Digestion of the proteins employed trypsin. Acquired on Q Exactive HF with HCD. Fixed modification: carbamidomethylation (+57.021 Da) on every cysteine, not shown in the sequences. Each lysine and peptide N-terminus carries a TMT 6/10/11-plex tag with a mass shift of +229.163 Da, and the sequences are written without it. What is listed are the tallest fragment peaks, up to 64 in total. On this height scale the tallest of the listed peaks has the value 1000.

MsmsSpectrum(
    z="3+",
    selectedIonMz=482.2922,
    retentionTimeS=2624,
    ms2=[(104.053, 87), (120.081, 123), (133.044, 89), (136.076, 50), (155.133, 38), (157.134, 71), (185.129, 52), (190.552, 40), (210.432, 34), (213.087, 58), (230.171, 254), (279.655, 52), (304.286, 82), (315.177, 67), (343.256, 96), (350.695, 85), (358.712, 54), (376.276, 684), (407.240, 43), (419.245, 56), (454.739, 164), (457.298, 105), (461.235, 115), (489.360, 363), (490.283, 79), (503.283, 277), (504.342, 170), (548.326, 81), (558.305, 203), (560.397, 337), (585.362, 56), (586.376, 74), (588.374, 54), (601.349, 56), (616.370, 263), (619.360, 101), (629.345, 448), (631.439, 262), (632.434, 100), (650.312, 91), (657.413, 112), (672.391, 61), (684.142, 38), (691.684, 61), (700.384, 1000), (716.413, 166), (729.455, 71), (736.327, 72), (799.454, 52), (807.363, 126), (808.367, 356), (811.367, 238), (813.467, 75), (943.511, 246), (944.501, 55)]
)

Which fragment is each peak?
376.276 = y1 +K; 504.342 = y2 +Q; 619.360 = y3 +D; 716.413 = y4 +P; 358.712 = y4++; 343.256 = b1 +I; 503.283 = b2 +C; 616.370 = b3 +L; 729.455 = b4 +L; 601.349 = y3-H2O; 588.374 = a3; 133.044 = immonium C(cam); 230.171 = tag ion

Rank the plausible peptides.
1) ICLLPDQK	99%
Probably co-isolated: DVNAAIAAIK (3+), giving 489.360 = y2; 558.305 = b3; 560.397 = y3; 629.345 = b4; 631.439 = y4; 700.384 = b5; 813.467 = b6